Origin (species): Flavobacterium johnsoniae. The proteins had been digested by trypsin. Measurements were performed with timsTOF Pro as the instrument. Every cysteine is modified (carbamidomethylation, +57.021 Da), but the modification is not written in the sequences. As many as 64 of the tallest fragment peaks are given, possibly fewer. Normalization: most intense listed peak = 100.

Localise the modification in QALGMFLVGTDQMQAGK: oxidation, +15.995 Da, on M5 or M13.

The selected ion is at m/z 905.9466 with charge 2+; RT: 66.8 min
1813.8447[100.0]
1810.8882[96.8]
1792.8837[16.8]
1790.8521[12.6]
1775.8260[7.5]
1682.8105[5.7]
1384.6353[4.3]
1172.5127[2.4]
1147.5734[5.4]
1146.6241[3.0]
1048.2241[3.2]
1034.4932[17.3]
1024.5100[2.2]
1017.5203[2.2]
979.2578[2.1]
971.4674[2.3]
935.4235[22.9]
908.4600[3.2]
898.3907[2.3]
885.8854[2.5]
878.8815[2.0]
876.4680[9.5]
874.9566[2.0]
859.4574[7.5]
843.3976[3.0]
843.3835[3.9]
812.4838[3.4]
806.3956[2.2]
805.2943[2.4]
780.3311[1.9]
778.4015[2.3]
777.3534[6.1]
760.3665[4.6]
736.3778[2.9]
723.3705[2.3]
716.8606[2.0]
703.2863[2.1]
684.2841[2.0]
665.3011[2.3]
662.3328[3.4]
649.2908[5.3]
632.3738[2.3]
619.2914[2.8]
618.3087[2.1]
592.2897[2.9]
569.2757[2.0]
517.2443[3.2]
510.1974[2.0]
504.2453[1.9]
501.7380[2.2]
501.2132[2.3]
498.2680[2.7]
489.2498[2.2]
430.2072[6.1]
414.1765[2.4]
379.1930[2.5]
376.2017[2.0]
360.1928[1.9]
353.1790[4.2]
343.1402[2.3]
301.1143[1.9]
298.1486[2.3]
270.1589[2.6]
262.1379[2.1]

The modification sits at M5, so the peptide is QALGM[+15.9949]FLVGTDQMQAGK. The assignment to M5 agrees with b8 at 876.4680, y9 at 935.4235 and y10 at 1034.4932, while the assignment to M13 does not.

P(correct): 99%
Assigned peaks:
353.1790 → b4-NH3
489.2498 → a5
517.2443 → b5
662.3328 → y6
760.3665 → b7-NH3
777.3534 → y7
806.3956 → y15²⁺
876.4680 → b8
935.4235 → y9
1034.4932 → y10
1147.5734 → y11
1682.8105 → y16
1810.8882 → precursor